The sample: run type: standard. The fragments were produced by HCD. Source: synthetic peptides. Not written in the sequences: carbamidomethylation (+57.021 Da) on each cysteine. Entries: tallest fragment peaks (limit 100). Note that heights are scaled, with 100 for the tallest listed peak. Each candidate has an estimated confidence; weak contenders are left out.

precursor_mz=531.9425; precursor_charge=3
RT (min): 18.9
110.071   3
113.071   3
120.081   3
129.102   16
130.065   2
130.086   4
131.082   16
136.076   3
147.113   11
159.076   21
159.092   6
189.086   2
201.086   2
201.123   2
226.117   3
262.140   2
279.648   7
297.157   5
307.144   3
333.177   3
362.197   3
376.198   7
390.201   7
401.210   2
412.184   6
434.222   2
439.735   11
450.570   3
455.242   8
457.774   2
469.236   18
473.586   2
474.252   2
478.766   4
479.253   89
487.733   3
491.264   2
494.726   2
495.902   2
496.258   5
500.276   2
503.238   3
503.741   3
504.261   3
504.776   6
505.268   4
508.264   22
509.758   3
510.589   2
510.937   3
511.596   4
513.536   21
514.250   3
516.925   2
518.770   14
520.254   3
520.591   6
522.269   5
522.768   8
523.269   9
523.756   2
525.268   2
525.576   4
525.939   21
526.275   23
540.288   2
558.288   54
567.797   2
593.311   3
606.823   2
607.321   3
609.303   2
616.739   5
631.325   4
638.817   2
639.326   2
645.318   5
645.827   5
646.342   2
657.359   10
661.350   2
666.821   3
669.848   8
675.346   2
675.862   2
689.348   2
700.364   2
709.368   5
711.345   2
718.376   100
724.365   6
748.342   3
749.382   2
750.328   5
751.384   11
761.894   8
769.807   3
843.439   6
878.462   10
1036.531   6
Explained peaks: y1 +K = 147.11 | y2 +D = 262.14 | y3 +A = 333.18 | y5 +PQ = 558.29 | y5^2 = 279.65 | y6 +V = 657.36 | y7 +W = 843.44 | y11^2 = 669.85 | y12^2 +P = 718.38 | y12^3 = 479.25 | y13^2 +S = 761.89 | y13^3 = 508.26 | b2 +AS = 159.08 | b7 = 751.38 | b7^2 = 376.20 | b8^2 +W = 469.24 | b9 +V = 1036.53 | b9^2 = 518.77 | b11^2 +PQ = 631.33 | b13^2 +AD = 724.37 | y1-H2O = 129.10 | y1-NH3 = 130.09 | y12-H2O^2 = 709.37 | a2 = 131.08 | precursor-H2O^3 = 525.94 | internal PQ = 226.12 | internal PQA = 297.16 | internal PQAD = 412.18 | imm. H = 110.07 | imm. W = 159.09 | precursor-H2O^3 M+1 = 526.28
Call: ASPTRTHWVPQADK
Certainty: confident, 99%
Other contenders: n/a
Chemical formula: C70H108N22O21
Precursor error: -0.2 ppm
Precursor neutral mass: 1592.806 Da
Order not shown by the fragments: T4-H7, P10-Q11